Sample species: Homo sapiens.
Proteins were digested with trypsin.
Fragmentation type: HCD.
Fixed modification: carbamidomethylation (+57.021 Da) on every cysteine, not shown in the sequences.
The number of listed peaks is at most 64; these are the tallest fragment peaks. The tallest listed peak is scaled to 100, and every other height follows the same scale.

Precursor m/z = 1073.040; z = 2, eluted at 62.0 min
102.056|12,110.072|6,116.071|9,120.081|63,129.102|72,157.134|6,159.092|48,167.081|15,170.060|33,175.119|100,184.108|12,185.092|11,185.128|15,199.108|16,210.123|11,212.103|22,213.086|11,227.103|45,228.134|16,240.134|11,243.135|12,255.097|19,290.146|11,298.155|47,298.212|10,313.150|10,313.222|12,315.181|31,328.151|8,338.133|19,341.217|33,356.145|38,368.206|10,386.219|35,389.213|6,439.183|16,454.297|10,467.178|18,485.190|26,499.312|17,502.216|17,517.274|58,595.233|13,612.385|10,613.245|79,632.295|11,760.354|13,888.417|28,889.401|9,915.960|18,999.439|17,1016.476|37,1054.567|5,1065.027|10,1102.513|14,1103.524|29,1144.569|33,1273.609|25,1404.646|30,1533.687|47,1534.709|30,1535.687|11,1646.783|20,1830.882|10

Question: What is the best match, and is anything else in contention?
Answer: {"WKALIEMEKQQQDQVDR": "99%"}

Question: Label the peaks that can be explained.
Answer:
* 175.119 = y1
* 517.274 = y4
* 159.092 = W immonium
* 298.155 = b2-NH3
* 1533.687 = y12
* 1016.476 = y8
* 386.219 = b3
* 1144.569 = y9
* 315.181 = b2
* 1404.646 = y11
* 888.417 = y7
* 1273.609 = y10
* 1646.783 = y13
* 915.960 = y15 2+
* 999.439 = y8-NH3
* 228.134 = internal QV
* 185.128 = internal AL
* 760.354 = y6
* 102.056 = E immonium
* 313.222 = internal KAL
* 243.135 = internal IE
* 290.146 = y2
* 632.295 = y5
* 612.385 = b5
* 298.212 = internal ALI
* 368.206 = b3-H2O
* 1830.882 = y15
* 157.134 = internal AL-CO
* 389.213 = y3

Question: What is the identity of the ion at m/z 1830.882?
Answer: The m/z 1830.882 peak is y15, meaning the last 15 residues (ALIEMEKQQQDQVDR), charge 1+.

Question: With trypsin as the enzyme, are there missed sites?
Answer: 2, after K2 and K9.

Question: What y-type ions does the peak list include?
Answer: y1, y2, y3, y4, y5, y6, y7, y8, y9, y10, y11, y12, y13 and y15.